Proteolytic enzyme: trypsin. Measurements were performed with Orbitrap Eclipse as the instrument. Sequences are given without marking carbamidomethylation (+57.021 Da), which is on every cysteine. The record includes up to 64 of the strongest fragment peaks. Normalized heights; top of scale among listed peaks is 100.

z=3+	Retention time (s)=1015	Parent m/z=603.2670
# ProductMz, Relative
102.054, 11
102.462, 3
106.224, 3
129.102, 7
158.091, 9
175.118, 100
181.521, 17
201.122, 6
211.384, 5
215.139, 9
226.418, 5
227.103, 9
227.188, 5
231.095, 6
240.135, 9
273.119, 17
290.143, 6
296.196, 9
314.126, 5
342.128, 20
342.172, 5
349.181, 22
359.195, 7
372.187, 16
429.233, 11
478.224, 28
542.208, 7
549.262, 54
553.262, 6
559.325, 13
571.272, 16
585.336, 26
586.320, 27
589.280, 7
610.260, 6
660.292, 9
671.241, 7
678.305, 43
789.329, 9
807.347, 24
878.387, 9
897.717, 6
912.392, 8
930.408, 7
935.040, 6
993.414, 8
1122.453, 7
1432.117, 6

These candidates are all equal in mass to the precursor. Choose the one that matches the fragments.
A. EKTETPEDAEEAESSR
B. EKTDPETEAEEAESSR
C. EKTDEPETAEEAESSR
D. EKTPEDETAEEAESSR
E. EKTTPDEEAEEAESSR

Selected: A, EKTETPEDAEEAESSR. For the b and y ions, the match counts are 13 for A, 10 for B, 9 for C, 9 for D and 9 for E.

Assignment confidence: 99%
Peak assignments: 175.12 y1, 549.26 y5, 678.31 y6, 478.22 y4, 807.35 y7, 349.18 y3, 342.13 internal PED, 571.27 b5-H2O, 102.05 a1, 158.09 y1-NH3, 227.10 internal PE, 660.29 y6-H2O, 789.33 y7-H2O, 878.39 y8, 240.14 b2-H2O, 993.41 y9, 912.39 b8-H2O, 542.21 internal PEDAE, 589.28 b5, 930.41 b8, 1122.45 y10, 359.20 b3, 231.10 internal TE, 610.26 y11++, 342.17 b3-NH3